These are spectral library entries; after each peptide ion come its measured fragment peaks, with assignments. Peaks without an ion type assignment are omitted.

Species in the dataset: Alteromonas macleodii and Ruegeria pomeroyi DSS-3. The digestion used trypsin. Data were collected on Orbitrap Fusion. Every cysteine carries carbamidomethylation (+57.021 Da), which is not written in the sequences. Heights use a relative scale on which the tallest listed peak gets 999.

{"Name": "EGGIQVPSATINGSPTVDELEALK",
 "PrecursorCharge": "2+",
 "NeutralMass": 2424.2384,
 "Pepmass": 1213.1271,
 "ions": [[1941.03,73,"y19"],[1841.95,999,"y18"],[1824.94,145,"y18-NH3"],[1823.93,103,"y18-H2O"],[1744.89,58,"y17"],[1657.86,67,"y16"],[1586.82,137,"y15"],[1569.79,15,"y15-NH3"],[1485.77,124,"y14"],[1372.70,214,"y13"],[1355.67,37,"y13-NH3"],[1258.65,167,"y12"],[1201.63,60,"y11"],[1114.60,325,"y10"],[971.01,32,"y19++"],[921.47,107,"y18++"],[916.49,37,"y8"],[912.47,25,"y18-H2O++"],[839.42,30,"b9"],[817.43,99,"y7"],[702.40,81,"y6"],[655.33,14,"internal-PTVDEL"],[584.30,281,"b6"],[573.36,38,"y5"],[567.28,61,"b6-NH3"],[566.29,236,"b6-H2O"],[556.31,150,"a6"],[542.24,23,"internal-PTVDE"],[485.23,248,"b5"],[470.26,32,"internal-PSATI"],[468.21,43,"b5-NH3"],[467.22,233,"b5-H2O"],[460.28,50,"y4"],[442.26,25,"y4-H2O"],[413.20,54,"internal-PTVD"],[357.18,224,"b4"],[356.19,122,"internal-GGIQ"],[343.16,36,"internal-GSPT"],[339.17,319,"b4-H2O"],[331.23,46,"y3"],[329.18,162,"a4"],[314.17,14,"internal-LEA"],[299.17,58,"internal-GIQ"],[260.20,29,"y2"],[256.13,39,"internal-PSA"],[244.09,148,"b3"],[242.15,64,"internal-IQ"],[238.12,36,"internal-PSA-H2O"],[228.13,123,"internal-QV"],[200.14,78,"internal-QV-CO"],[171.11,41,"internal-GI"],[169.06,26,"b2-H2O"]]}
Posterior probability: 99%

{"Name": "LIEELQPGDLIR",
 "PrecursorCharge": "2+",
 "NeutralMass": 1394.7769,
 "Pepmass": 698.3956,
 "ions": [[1282.70,16,"y11"],[1169.62,394,"y10"],[1151.61,57,"y10-H2O"],[1040.57,169,"y9"],[1022.57,22,"y9-H2O"],[911.53,225,"y8"],[798.45,291,"y7"],[781.42,131,"y7-NH3"],[780.44,63,"y7-H2O"],[670.39,999,"y6"],[653.36,51,"y6-NH3"],[598.35,26,"b5"],[573.34,37,"y5"],[570.35,28,"a5"],[516.32,23,"y4"],[496.28,24,"internal-PGDLI"],[485.26,165,"b4"],[467.25,25,"b4-H2O"],[457.26,36,"a4"],[401.29,182,"y3"],[390.72,15,"y7-H2O++"],[383.19,47,"internal-PGDL"],[372.18,170,"internal-IEE"],[371.19,31,"internal-ELQ"],[356.22,113,"b3"],[354.17,83,"internal-IEE-H2O"],[353.18,32,"internal-ELQ-H2O"],[338.21,18,"b3-H2O"],[288.20,26,"y2"],[270.11,46,"internal-PGD"],[259.09,158,"internal-EE"],[243.13,108,"internal-IE"],[242.15,95,"internal-LQ"],[241.08,55,"internal-EE-H2O"],[231.10,37,"internal-EE-CO"],[229.12,22,"internal-DL"],[227.18,286,"b2"],[225.12,29,"internal-IE-H2O"],[215.14,54,"internal-IE-CO"],[201.12,25,"internal-DL-CO"],[199.18,548,"a2"],[175.12,141,"y1"],[158.09,15,"y1-NH3"]]}
Posterior probability: 99%

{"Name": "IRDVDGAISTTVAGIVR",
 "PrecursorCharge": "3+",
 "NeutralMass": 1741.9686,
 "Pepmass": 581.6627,
 "ions": [[1129.58,29,"b11"],[1111.57,78,"b11-H2O"],[1028.54,29,"b10"],[1010.52,70,"b10-H2O"],[927.49,106,"b9"],[909.48,92,"b9-H2O"],[903.52,303,"y9"],[840.46,288,"b8"],[816.49,177,"y8"],[812.46,170,"a8"],[727.37,999,"b7"],[715.44,328,"y7"],[699.38,228,"a7"],[656.34,190,"b6"],[614.40,397,"y6"],[599.31,211,"b5"],[556.29,71,"b11-H2O++"],[515.33,806,"y5"],[498.30,27,"y5-NH3"],[464.25,85,"b9++"],[444.29,456,"y4"],[387.27,44,"y3"],[364.19,48,"b7++"],[341.22,46,"internal-VAGI"],[274.19,55,"y2"],[272.12,61,"internal-VDG"],[257.16,101,"y2-NH3"],[253.17,29,"b2-NH3"],[244.09,29,"internal-DGA"],[242.15,58,"internal-GAI"],[228.13,33,"internal-VAG"],[201.12,220,"internal-IS"],[183.11,88,"internal-IS-H2O"],[175.12,261,"y1"],[173.13,124,"internal-IS-CO"],[171.11,45,"internal-VA"],[158.09,57,"y1-NH3"]]}
Posterior probability: 99%

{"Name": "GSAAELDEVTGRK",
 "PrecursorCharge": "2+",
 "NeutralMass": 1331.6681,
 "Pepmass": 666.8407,
 "ions": [[1188.62,92,"y11"],[1117.58,259,"y10"],[1099.57,19,"y10-H2O"],[1046.55,604,"y9"],[1028.53,106,"y9-H2O"],[917.50,819,"y8"],[899.49,45,"y8-H2O"],[804.42,999,"y7"],[786.41,50,"y7-H2O"],[689.39,595,"y6"],[671.39,63,"y6-H2O"],[658.32,68,"p-NH3++"],[657.83,62,"p-H2O++"],[644.29,34,"b7"],[638.33,37,"y12++"],[594.82,102,"y11++"],[560.35,320,"y5"],[559.30,193,"y10++"],[529.26,39,"b6"],[523.78,60,"y9++"],[514.77,58,"y9-H2O++"],[511.25,63,"b6-H2O"],[501.27,41,"a6"],[461.28,401,"y4"],[459.26,106,"y8++"],[444.26,45,"y4-NH3"],[416.18,181,"b5"],[398.17,185,"b5-H2O"],[388.18,45,"a5"],[360.23,162,"y3"],[358.16,49,"internal-ELD"],[340.15,33,"internal-ELD-H2O"],[314.17,20,"internal-AEL"],[303.21,25,"y2"],[287.13,301,"b4"],[272.12,113,"internal-AAE"],[269.12,73,"b4-H2O"],[259.14,164,"a4"],[245.08,50,"internal-DE"],[230.11,37,"internal-SAA"],[229.12,19,"internal-LD"],[216.10,430,"b3"],[212.10,40,"internal-SAA-H2O"],[201.09,204,"internal-AE"],[198.09,748,"b3-H2O"],[173.09,45,"internal-AE-CO"],[159.08,48,"internal-SA"]]}
Posterior probability: 99%

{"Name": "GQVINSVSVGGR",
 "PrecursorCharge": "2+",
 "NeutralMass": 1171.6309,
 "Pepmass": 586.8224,
 "ions": [[987.56,258,"y10"],[970.53,26,"y10-NH3"],[888.49,545,"y9"],[871.47,46,"y9-NH3"],[870.49,23,"y9-H2O"],[775.40,699,"y8"],[758.38,84,"y8-NH3"],[757.39,45,"y8-H2O"],[661.36,249,"y7"],[644.33,15,"y7-NH3"],[599.31,31,"b6"],[574.33,131,"y6"],[475.26,259,"y5"],[458.24,34,"y5-NH3"],[398.24,15,"b4"],[388.23,54,"y4"],[370.25,16,"a4"],[327.20,16,"internal-VIN"],[315.17,18,"internal-INS"],[301.15,23,"internal-NSV"],[289.16,103,"y3"],[285.16,424,"b3"],[283.14,37,"internal-NSV-H2O"],[272.14,45,"y3-NH3"],[268.13,34,"b3-NH3"],[257.16,27,"a3"],[232.14,34,"y2"],[228.13,41,"internal-QV"],[202.08,23,"internal-NS"],[187.11,16,"internal-SV"],[186.09,999,"b2"],[175.12,67,"y1"],[169.06,245,"b2-NH3"],[159.11,16,"internal-SV-CO"],[158.09,57,"a2"]]}
Posterior probability: 99%